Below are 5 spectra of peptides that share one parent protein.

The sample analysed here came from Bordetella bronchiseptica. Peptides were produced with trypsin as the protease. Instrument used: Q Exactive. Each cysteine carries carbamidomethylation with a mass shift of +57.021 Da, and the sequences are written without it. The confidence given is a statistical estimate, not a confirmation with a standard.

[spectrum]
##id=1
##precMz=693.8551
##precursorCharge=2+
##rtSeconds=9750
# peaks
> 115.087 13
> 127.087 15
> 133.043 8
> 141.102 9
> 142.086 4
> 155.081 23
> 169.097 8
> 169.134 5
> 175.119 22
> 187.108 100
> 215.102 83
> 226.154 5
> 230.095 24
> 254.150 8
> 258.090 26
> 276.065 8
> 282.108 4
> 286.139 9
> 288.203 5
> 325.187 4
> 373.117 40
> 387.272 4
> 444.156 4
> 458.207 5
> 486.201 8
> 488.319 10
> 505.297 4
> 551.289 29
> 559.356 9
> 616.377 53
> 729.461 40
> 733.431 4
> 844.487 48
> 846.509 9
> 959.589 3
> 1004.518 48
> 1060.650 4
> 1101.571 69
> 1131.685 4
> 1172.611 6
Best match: DVAPCDLGATVIR (prob. 0.99)
What each peak is: Imm-C(cam) 133.043, internal AP-CO 141.102, internal AP 169.097, y1 175.119, a2 187.108, b2 215.102, internal PC-CO 230.095, internal PC 258.090, internal CD 276.065, b3 286.139, y2 288.203, internal PCD 373.117, y3 387.272, internal APCD 444.156, internal PCDL 486.201, y4 488.319, y10++ 551.289, y5 559.356, y6 616.377, y7 729.461, y8 844.487, y9 1004.518, y10 1101.571, y11 1172.611

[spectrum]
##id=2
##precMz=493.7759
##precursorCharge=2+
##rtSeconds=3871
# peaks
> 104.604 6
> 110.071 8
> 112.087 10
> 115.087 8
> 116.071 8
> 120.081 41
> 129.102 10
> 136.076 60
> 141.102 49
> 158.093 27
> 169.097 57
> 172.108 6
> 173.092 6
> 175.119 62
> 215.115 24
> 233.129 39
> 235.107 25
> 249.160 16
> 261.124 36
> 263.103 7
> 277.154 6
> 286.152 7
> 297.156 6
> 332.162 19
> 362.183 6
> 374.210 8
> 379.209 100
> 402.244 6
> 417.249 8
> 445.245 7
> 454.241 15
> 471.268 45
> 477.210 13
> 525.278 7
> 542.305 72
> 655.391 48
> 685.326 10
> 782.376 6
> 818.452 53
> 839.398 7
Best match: APYIAPAQR (prob. 0.99)
What each peak is: Imm-R-NH3 112.087, Imm-Y 136.076, a2 141.102, y1-NH3 158.093, b2 169.097, y1 175.119, internal PY-CO 233.129, internal YI-CO 249.160, internal PY 261.124, internal YI 277.154, y2-NH3 286.152, internal PAQ 297.156, b3 332.162, internal PYI 374.210, a4 417.249, b4 445.245, y4-NH3 454.241, y4 471.268, y5-NH3 525.278, y5 542.305, y6 655.391, y7 818.452

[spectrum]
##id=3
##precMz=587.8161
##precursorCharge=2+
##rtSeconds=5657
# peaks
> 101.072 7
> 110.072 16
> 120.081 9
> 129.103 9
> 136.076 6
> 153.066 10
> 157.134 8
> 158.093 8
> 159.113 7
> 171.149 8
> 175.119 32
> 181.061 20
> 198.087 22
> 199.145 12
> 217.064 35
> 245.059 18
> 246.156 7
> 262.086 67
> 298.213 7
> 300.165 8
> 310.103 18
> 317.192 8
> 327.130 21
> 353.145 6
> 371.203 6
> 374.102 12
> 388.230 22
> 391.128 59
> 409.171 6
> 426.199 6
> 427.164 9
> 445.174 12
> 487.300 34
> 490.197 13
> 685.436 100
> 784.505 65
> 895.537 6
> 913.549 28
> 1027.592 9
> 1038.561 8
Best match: M[Oxidation]NEVVVVAAAR (prob. 0.99)
What each peak is: y1-NH3 158.093, internal VV-CO 171.149, y1 175.119, b2-CH4SO 198.087, internal VV 199.145, b2-NH3 245.059, y2 246.156, b2 262.086, internal VVV 298.213, y3-NH3 300.165, y3 317.192, b3-CH4SO 327.130, y4-NH3 371.203, b3-NH3 374.102, y4 388.230, b3 391.128, b4-CH4SO 426.199, y5 487.300, b4 490.197, y7 685.436, y8 784.505, y9-H2O 895.537, y9 913.549, y10 1027.592

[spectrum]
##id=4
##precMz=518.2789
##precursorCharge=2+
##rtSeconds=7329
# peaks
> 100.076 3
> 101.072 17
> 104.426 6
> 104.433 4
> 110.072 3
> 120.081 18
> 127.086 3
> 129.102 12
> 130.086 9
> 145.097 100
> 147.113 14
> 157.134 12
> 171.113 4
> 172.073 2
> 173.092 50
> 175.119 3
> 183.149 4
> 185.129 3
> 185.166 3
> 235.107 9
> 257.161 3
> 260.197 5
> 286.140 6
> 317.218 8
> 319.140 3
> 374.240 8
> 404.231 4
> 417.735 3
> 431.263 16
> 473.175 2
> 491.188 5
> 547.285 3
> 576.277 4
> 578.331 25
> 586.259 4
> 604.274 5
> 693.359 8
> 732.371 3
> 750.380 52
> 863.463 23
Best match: TAIGDFGGGLK (prob. 0.99)
What each peak is: Imm-F 120.081, y1-H2O 129.102, y1-NH3 130.086, a2 145.097, y1 147.113, internal AI-CO 157.134, internal IG 171.113, internal GGG 172.073, b2 173.092, internal AI 185.129, y2 260.197, internal IGD 286.140, y3 317.218, internal FGGG 319.140, y4 374.240, y5 431.263, y6 578.331, y7 693.359, y8-H2O 732.371, y8 750.380, y9 863.463

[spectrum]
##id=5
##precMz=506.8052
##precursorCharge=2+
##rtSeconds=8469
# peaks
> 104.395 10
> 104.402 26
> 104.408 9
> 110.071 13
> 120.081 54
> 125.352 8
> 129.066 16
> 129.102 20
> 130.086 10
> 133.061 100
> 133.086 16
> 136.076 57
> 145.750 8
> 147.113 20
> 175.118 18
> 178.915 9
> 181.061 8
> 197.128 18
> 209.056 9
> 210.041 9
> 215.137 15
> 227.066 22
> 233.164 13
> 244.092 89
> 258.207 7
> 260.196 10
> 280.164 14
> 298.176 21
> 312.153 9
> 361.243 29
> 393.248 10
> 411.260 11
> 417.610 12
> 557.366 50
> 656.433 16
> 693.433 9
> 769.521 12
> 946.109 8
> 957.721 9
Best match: DQIVPVTLK (prob. 0.99)
What each peak is: y1-H2O 129.102, y1-NH3 130.086, y1 147.113, b2-NH3 227.066, b2 244.092, y2 260.196, internal PVT-H2O 280.164, internal PVT 298.176, y3 361.243, internal PVTL 411.260, y5 557.366, y6 656.433, y7 769.521

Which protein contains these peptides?
Acetyl-CoA C-acyltransferase (L490_3211, A0ABR4R9I9).

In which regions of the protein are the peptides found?
MNEVVVVAAAR (1-11), TAIGDFGGGLK (12-22), DVAPCDLGATVIR (23-35), APYIAPAQR (122-130), DQIVPVTLK (197-205).

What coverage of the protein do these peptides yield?
53 of its 393 residues (13%).